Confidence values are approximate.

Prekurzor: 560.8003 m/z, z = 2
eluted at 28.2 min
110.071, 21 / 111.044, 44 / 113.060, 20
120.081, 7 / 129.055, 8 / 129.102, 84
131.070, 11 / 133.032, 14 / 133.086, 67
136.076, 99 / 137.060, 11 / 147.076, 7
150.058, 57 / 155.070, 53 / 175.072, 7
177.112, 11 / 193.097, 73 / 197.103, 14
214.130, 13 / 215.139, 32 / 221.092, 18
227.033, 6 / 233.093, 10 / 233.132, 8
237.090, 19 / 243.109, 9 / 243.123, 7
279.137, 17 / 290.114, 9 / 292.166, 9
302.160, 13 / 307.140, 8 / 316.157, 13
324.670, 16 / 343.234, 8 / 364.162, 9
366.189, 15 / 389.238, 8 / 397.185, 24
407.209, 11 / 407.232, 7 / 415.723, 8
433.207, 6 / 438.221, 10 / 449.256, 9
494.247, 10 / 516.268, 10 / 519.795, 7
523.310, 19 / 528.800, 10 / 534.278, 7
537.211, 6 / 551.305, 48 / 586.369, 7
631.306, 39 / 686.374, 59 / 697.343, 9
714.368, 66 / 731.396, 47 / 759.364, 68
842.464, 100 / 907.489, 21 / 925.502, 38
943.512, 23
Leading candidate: GRHSLYKM(ox)L
Confidence in the match: near certain
Molecular formula: C49H81N15O13S
Theoretical neutral mass: 1119.5859 Da
Mass error: +0.1 ppm
Explained intensity: 38%
Bond coverage: 5 of 8
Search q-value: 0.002
Source protein: Eukaryotic translation initiation factor 3 subunit L (EIF3L, Q9Y262)
Position in protein: 261-269
Species: Homo sapiens
What each peak is: [(110.071, "imm(H)"), (136.076, "imm(Y)"), (197.103, "b2-NH3"), (214.130, "b2"), (215.139, "y2-CH4SO"), (279.137, "y2"), (343.234, "y3-CH4SO"), (407.232, "y3"), (438.221, "b4"), (523.310, "a5"), (528.800, "prec-CH4SO^2+"), (534.278, "b5-NH3"), (551.305, "b5"), (686.374, "a6"), (697.343, "b6-NH3"), (714.368, "b6"), (842.464, "b7"), (925.502, "b8-CH4SO")]

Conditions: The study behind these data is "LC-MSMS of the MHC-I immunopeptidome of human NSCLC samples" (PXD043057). The sample was prepared from Homo sapiens. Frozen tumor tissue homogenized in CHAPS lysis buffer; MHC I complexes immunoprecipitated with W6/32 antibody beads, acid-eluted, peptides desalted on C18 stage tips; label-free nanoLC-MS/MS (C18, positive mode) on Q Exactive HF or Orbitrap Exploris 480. Experimental condition: material: lung tumor tissue; clinical group: non-small cell lung carcinoma; extract: MHC class I immunoprecipitation (W6/32), eluted peptides. Sample preparation did not include digestion with a protease.